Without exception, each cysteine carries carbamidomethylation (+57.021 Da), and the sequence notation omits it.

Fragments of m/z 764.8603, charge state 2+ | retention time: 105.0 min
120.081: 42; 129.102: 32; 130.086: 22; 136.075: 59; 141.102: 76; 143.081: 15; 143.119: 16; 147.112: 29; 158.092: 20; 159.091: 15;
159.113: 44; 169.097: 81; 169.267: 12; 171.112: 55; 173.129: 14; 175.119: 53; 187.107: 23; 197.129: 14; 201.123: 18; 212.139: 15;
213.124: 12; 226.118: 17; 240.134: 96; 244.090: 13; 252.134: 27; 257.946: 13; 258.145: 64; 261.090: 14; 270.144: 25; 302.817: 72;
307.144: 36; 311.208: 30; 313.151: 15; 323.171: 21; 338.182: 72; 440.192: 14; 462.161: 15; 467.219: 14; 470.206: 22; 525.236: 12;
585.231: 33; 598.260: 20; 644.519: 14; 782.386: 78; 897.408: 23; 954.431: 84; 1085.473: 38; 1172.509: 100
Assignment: LGSVSMGDAIMEYR, probability 99%
Chemical formula: C64H105N17O22S2; Calculated monoisotopic mass: 1527.7062 Da; Error: -0.1 ppm; Cleavages seen: 11 of 13; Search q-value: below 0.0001; From protein: LPS-assembly protein LptD (imp, B4F2H9); Organism: Proteus mirabilis; Order not fixed by the main ion series: L1-G2, A9-I10
Fragment annotation: 175.119: y1+, 338.182: y2+, 467.219: y3+, 598.260: y4+, 782.386: y6+, 897.408: y7+, 954.431: y8+, 1085.473: y9+, 1172.509: y10+, 171.112: b2+, 258.145: b3+, 158.092: y1-NH3+, 240.134: b3-H2O+, 143.119: a2+, 159.113: SV-CO internal, 169.097: SV-H2O internal, 187.107: SV internal, 244.090: GDA internal, 261.090: ME internal, 136.075: imm Y

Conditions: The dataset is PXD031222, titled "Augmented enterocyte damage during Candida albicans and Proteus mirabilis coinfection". Organisms in this study: Candida albicans and Proteus mirabilis HI4320. Conditions of this sample: strain: HI4320; medium: KBM cell culture medium; treatment: none (unconditioned medium); time: 5 h. Proteins were subjected to digestion with trypsin. Acquisition instrument: Q Exactive HF.